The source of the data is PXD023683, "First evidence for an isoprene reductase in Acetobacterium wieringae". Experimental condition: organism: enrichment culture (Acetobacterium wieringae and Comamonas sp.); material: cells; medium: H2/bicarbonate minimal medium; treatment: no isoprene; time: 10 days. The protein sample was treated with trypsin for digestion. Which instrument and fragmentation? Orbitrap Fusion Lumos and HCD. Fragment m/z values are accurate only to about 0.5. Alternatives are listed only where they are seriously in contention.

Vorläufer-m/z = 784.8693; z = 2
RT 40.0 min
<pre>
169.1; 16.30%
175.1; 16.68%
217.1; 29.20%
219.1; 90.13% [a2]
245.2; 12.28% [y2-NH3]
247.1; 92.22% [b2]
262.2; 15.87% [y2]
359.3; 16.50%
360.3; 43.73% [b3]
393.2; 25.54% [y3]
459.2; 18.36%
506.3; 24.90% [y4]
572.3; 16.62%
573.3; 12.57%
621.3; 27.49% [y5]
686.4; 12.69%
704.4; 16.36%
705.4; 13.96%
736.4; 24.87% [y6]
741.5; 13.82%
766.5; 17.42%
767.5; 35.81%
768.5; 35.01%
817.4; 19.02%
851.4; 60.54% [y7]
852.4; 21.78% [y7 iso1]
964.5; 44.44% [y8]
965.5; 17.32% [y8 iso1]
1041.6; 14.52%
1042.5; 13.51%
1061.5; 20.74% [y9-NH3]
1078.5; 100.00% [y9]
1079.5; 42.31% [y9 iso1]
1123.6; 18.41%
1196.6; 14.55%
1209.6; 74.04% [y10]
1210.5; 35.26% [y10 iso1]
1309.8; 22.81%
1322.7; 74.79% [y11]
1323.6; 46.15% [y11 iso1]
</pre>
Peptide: FVLMNLDDDIMDK
Estimated confidence: 99%
Modifications: none | Molecular formula: C68H109N15O23S2 | Precursor mass error: -1.4 ppm | Explained intensity: 71% | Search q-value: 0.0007 | Residues the ladder does not order: F1-V2, D12-K13